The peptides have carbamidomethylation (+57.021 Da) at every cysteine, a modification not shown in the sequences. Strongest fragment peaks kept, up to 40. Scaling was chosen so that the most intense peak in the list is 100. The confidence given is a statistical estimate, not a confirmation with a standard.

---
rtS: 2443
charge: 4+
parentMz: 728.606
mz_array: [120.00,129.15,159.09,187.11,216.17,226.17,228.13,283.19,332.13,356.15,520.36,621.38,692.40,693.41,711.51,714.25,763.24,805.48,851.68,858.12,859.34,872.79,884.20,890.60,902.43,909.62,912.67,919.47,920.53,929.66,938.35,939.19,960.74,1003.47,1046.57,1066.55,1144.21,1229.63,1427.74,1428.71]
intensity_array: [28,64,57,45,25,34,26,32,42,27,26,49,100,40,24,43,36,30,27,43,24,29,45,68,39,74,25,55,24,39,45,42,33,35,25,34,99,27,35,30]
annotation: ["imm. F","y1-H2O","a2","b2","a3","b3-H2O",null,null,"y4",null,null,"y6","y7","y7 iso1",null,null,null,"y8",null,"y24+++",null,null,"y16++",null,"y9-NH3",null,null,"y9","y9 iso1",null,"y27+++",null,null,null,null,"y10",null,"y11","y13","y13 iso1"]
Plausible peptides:
#1 VSGPGVEPHGVEPNKPTYFNIACEGAGK [90%]
Formula: C128H195N35O41S
Monoisotopic mass: 2910.3970 Da
Share of listed intensity explained: 55%
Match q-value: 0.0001
Measured neutral mass: 2910.395 Da
Residues the ladder does not order: G3-P4, G5-E12, P13-K15, P16-T17, C23-E24, G25-K28

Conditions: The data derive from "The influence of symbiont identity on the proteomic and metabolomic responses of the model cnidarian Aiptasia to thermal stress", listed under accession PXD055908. The sample comes from Exaiptasia diaphana. The sample: material: host tissue fraction (symbionts removed). Proteolysis: trypsin. Instrument used: Orbitrap Fusion Lumos. Fragmentation used: HCD. Fragment m/z values are accurate only to about 0.5.